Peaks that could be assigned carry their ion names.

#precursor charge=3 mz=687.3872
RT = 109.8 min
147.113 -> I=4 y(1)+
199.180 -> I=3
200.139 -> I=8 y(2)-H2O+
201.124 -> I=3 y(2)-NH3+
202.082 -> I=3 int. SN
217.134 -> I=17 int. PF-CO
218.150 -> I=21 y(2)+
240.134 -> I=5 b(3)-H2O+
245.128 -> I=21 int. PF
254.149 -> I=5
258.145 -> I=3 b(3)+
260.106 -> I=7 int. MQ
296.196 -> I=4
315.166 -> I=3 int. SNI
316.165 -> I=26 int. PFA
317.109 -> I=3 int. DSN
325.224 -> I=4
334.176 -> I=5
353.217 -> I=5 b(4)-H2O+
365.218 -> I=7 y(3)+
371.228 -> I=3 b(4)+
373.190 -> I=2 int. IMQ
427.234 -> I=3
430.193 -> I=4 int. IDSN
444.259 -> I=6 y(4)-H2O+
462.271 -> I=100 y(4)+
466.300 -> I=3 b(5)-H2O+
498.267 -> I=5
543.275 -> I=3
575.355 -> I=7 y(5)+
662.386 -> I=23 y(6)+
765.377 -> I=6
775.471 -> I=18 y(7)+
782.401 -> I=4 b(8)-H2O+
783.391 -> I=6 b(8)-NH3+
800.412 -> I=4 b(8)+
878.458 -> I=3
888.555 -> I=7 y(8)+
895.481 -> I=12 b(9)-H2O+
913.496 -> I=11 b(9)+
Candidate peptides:
#1 VGTLIDSNIMQLLSIPFAK: 99%
PTMs: none
Elemental formula: C94H158N22O27S
Precursor error: +0.5 ppm
Explained intensity: 89%
Bonds covered: 12 of 18
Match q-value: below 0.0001
Protein match: Flagellar motor switch protein FliN (fliN, A0A0B6AZF4)
Stretches of unproven order: V1-T3, I5-N8, M10-Q11

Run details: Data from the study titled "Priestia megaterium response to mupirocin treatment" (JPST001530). The sample under study is from Priestia megaterium NBRC 15308 = ATCC 14581. Protein digestion was performed with trypsin. The spectra were recorded on Q Exactive.